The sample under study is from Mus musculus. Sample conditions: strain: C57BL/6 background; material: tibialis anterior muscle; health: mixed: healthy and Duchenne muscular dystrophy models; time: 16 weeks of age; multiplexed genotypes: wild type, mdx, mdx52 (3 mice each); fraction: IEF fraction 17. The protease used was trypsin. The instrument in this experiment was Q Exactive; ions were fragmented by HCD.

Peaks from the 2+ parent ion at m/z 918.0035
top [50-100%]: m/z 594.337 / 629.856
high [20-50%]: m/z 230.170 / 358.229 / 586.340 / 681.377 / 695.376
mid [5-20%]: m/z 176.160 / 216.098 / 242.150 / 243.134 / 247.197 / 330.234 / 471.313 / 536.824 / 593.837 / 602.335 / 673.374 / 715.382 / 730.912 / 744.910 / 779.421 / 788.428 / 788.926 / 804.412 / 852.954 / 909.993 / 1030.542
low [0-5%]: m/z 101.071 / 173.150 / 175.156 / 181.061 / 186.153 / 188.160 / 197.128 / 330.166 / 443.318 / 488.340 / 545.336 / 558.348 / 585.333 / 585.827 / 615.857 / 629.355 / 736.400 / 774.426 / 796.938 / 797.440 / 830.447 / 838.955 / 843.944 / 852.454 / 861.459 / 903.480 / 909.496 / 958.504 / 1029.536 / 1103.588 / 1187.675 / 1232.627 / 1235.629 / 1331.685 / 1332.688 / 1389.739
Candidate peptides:
#1 (+229.16)-QLDEK(+229.16)DAMVSQL (99%)
PTMs: a TMT 6/10/11-plex tag on the N-terminus and a TMT 6/10/11-plex tag on K5 | Molecular formula: C73[13C]8H137N17[15N]2O26S | Theoretical neutral mass: 1833.9912 Da | Error: +0.7 ppm | Explained intensity: 77% | Cleavages seen: 10 of 11 | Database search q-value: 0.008 | Protein match: Myosin-4 (Myh4, Q5SX39) | Residues: 1294-1305 | Organism: Mus musculus | Precursor neutral mass: 1833.992 Da | Residues whose order the peaks leave open: K5-D6
Interpreted peaks: 101.07 is Q immonium | 216.10 is int. SQ | 230.17 is tag ion | 242.15 is y2-18 | 243.13 is y2-17 | 330.17 is y3-17 | 330.23 is a1 | 358.23 is b1 | 443.32 is a2 | 471.31 is b2 | 558.35 is a3 | 585.33 is b6-18^2+ | 585.83 is b6-17^2+ | 586.34 is b3 | 594.34 is b6^2+ | 602.34 is int. DEK(+229.16) | 629.86 is b7^2+ | 673.37 is int. EK(+229.16)DA | 695.38 is b8^2+ | 715.38 is b4 | 736.40 is b9-17^2+ | 744.91 is b9^2+ | 779.42 is b10-18^2+ | 788.43 is b10^2+ | 788.93 is b10^2+ M+1 | 843.94 is b11-17^2+ | 852.45 is b11^2+ | 852.95 is b11^2+ M+1 | 909.50 is precursor-17^2+ | 909.99 is precursor-17^2+ M+1 | 1103.59 is y8-17 | 1187.68 is b6 | 1389.74 is b8